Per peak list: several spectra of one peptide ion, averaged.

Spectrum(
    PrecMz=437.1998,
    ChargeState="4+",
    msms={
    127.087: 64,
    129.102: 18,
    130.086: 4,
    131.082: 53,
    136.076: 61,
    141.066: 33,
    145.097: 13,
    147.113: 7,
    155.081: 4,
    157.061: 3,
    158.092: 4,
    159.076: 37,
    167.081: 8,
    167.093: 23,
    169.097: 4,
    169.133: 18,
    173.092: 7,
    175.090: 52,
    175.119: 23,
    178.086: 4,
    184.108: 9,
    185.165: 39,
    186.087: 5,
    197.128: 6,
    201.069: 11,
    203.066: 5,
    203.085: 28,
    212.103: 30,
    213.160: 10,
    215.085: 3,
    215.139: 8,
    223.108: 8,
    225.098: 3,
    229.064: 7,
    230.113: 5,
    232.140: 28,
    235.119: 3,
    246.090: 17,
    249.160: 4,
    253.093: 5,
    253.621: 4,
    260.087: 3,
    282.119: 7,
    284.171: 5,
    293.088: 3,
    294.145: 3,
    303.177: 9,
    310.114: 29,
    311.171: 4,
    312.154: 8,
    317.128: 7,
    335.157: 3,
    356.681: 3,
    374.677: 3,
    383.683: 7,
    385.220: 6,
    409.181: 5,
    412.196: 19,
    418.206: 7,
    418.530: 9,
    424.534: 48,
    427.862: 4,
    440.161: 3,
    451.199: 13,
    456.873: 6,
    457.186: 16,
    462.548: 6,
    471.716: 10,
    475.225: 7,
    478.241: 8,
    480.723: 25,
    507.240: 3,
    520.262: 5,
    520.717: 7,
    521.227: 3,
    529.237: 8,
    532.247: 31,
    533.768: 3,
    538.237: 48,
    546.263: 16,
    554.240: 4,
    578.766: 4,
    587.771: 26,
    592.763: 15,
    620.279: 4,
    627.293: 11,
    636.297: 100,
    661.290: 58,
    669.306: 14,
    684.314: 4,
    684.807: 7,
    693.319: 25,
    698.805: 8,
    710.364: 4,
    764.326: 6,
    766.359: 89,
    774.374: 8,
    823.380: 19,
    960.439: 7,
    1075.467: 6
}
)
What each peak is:
175.119 y1
232.140 y2
418.206 y4
475.225 y5
532.247 y6
669.306 y7
335.157 y7^2
766.359 y8
383.683 y8^2
960.439 y9
480.723 y9^2
1075.467 y10
538.237 y10^2
587.771 y11^2
159.076 b2
230.113 b3
158.092 y1-NH3
374.677 y8-H2O^2
471.716 y9-H2O^2
529.237 y10-H2O^2
578.766 y11-H2O^2
141.066 b2-H2O
212.103 b3-H2O
457.186 b5-H2O
554.240 b6-H2O
131.082 a2
145.097 TA-CO internal
155.081 TA-H2O internal
169.133 PV-CO internal
173.092 TA internal
175.090 AM-CO internal
197.128 PV internal
203.085 AM internal
235.119 PH internal
246.090 MN internal
282.119 DH[+57.0215]-CO internal
310.114 DH[+57.0215] internal
311.171 NPV internal
312.154 PVD internal
317.128 AMN internal
409.181 VDH[+57.0215] internal
Ranking:
  GTAMNPVDH[+57.0215]PHGGGEGR - 98%
Modifications: carbamidomethylation on H9
Calculated mass: 1744.7700 Da
Intensity explained: 49%
Cleavages seen: 12 of 16
Protein match: Large ribosomal subunit protein uL2 (rplB, P60422)
Position in protein: 222-238
Residues whose order the peaks leave open: G1-T2, M4-P6, G14-E15

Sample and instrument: Species sampled: Escherichia coli. Fragmentation by HCD.